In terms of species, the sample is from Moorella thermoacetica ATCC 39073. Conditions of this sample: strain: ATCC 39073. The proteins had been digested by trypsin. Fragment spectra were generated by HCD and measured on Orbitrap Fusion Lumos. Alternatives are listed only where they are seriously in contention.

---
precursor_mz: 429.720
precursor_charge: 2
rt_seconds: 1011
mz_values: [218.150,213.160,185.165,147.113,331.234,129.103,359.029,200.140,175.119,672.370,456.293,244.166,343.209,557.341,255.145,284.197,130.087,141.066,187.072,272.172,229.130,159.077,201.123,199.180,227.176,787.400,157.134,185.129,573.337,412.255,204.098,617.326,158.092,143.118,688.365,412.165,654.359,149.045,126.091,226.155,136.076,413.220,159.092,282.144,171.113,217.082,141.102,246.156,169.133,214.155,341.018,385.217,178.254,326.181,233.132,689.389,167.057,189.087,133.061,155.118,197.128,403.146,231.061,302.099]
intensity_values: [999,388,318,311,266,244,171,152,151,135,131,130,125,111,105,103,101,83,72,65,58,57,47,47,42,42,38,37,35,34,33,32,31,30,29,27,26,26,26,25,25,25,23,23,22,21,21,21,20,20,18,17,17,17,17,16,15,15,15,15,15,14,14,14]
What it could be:
* ADDTLAPR [0.99]
Modified residues: none
Formula: C35H59N11O14
Theoretical neutral mass: 857.4243 Da
Intensity explained: 21%
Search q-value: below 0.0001
Measured neutral mass: 857.425 Da
Residues the ladder does not order: none
Annotated peaks: y1 (175.12); y2 (272.17); y3 (343.21); y4 (456.29); y5 (557.34); y6 (672.37); y7 (787.40); b2 (187.07); b3 (302.10); b4 (403.15); y1-NH3 (158.09); y2-NH3 (255.15); y3-NH3 (326.18); y6-H2O (654.36); a2 (159.08)